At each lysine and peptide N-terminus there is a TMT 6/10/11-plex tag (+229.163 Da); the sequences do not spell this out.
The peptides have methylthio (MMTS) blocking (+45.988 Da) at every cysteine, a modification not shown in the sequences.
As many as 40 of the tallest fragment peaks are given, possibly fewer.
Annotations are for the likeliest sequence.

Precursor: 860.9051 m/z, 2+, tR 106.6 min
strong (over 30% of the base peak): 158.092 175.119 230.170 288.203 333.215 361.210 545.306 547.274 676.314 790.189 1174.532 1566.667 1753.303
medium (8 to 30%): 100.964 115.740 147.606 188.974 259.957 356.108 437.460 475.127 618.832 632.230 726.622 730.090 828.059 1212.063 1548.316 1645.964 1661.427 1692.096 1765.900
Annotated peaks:
m/z 175.119: y1 +R
m/z 288.203: y2 +L
m/z 545.306: y4 +QE
m/z 1174.532: y11
m/z 361.210: b1 +M
m/z 547.274: b3 +AD
m/z 676.314: b4 +E
m/z 158.092: y1-NH3
m/z 333.215: a1
m/z 230.170: tag ion
Proposed peptide: MADEAGGEADQELR 0.90
PTMs: only the fixed ones
Molecular formula: C66[13C]4H114N19[15N]O28S
Cleavages seen: 6 of 13
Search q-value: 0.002

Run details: Material from Oryctolagus cuniculus was analysed. The study tests whether microflow LC-MS/MS can replace nanoflow LC-MS/MS for deep TMT-based proteomics, applied to rabbit left ventricular myocardium from severe daunorubicin-induced cardiomyopathy. Three daunorubicin-treated and three saline control rabbits were TMT-labelled, pooled, and analysed after 1D or 2D (high-pH fractionation) separation. Experimental condition: strain: New Zealand White; material: left ventricular myocardium; tmt channels: daunorubicin-treated and saline control, 3 animals each. Digestion: trypsin. Recorded with HCD fragmentation (instrument: Q Exactive).